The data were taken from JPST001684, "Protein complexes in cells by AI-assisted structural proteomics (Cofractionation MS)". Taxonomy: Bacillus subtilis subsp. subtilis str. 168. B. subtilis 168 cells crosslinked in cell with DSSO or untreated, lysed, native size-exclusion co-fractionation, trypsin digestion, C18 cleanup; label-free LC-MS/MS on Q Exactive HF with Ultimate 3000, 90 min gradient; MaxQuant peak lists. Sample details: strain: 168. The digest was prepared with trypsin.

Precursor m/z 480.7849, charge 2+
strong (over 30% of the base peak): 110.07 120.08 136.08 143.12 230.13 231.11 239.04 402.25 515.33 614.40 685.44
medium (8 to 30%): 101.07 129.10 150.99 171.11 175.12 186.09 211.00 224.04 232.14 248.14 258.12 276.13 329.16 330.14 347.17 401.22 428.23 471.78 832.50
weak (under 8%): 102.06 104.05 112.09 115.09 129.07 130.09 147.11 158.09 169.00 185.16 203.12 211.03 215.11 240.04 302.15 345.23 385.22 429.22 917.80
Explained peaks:
- a(1), 101.07
- immonium R-NH3, 112.09
- immonium F, 120.08
- AV-CO internal, 143.12
- y(1)-NH3, 158.09
- AV internal, 171.11
- y(1), 175.12
- y(2)-NH3, 215.11
- y(2), 232.14
- a(2), 248.14
- b(2)-H2O, 258.12
- b(2), 276.13
- b(3)-H2O, 329.16
- b(3)-NH3, 330.14
- y(3), 345.23
- b(3), 347.17
- y(4)-NH3, 385.22
- y(4), 402.25
- b(4)-H2O, 428.23
- b(4)-NH3, 429.22
- precursor-H2O²⁺, 471.78
- y(5), 515.33
- y(6), 614.40
- y(7), 685.44
- y(8), 832.50
Hits: {"QFAVIGLGR": 0.99}
Modifications: none
Theoretical neutral mass: 959.5553 Da
Precursor error: -0.0 ppm
Backbone bonds with an ion: 8 of 8
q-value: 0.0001
Measured neutral mass: 959.555 Da